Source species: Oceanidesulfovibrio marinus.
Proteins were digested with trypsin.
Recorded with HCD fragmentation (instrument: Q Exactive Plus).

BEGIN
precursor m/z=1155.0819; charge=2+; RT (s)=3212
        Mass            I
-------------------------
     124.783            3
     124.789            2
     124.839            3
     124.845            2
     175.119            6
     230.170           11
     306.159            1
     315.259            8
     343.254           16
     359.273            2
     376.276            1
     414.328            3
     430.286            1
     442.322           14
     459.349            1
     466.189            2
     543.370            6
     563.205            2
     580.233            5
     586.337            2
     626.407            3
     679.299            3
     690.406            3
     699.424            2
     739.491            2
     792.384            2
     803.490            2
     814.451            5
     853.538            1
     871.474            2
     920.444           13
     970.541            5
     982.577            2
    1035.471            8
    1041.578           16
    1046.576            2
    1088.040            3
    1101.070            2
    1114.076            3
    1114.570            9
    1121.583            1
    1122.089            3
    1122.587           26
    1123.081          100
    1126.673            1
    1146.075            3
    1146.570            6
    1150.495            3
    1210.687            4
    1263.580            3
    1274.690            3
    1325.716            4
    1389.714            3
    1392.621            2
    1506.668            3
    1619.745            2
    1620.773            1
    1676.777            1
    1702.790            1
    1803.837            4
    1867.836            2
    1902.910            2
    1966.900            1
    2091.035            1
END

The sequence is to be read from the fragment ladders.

Neutral precursor mass: 2308.149 Da, from m/z 1155.0819 at charge 2+.

Reading from the C-terminal end, the y series starts at water plus a proton (19.018):
y1 175.119: +156.101 = R
y2 306.159: +131.040 = M
y3 466.189: +160.030 = C(+57.02)
y4 580.233: +114.044 = N
y5 679.299: +99.066 = V
y6 792.384: +113.085 = L/I
y7 920.444: +128.060 = Q
y8 1035.471: +115.027 = D
y9 1150.495: +115.024 = D
y10 1263.580: +113.085 = L/I
y11 1392.621: +129.041 = E
y12 1506.668: +114.047 = N
y13 1619.745: +113.077 = L/I
y15 1867.836: +248.091 = tentatively M(+15.99) + T, order unknown
y16 1966.900: +99.064 = V
What remains between the final y ion and the whole peptide (MH+)? 342.26 = L/I with the terminal +229.16

b ions in order from the N-terminus, measured from a proton (1.007):
b1 343.254: +342.247 = L/I with the terminal +229.16
b2 442.322: +99.068 = V
b3 543.370: +101.048 = T
b4 690.406: +147.036 = M(+15.99)
b5 803.490: +113.084 = L/I
b7 1046.576: +243.086 = tentatively D + Q, or E + N, or G + W, order unknown
b9 1274.690: +228.114 = tentatively D + L/I, or E + V, order unknown
b10 1389.714: +115.024 = D

So the match is [TMT6plex]-LVTM[Oxidation]LNELDDQLVNC[Carbamidomethyl]MR, and its mass works out to 2308.143 Da. Caveat: nothing in these steps tells L from I.

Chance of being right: 0.99
Fragment matches:
- parent-CH4SO^2, 1123.081
- b1, 343.254
- b2, 442.322
- y7, 920.444
- cleaved tag, 230.170
- y8, 1035.471
- a1, 315.259
- b3, 543.370
- y1, 175.119
- parent-NH3^2, 1146.570
- y4, 580.233
- b10-CH4SO, 1325.716
- y15-CH4SO, 1803.837
- b9-CH4SO, 1210.687
- parent-H2O^2, 1146.075
- y12, 1506.668
- b10, 1389.714
- b4-CH4SO, 626.407
- y10, 1263.580
- b4, 690.406
- b9, 1274.690
- y5, 679.299
- a2, 414.328
- y9, 1150.495
- y16-CH4SO, 1902.910
- b5-CH4SO, 739.491
- b5, 803.490
- b7-CH4SO, 982.577
- y13, 1619.745
- b7, 1046.576
- y3, 466.189
- y15, 1867.836
- y11, 1392.621
- y4-NH3, 563.205
- y6, 792.384
- y14-CH4SO, 1702.790
- y2, 306.159
- y16, 1966.900
- b6-CH4SO, 853.538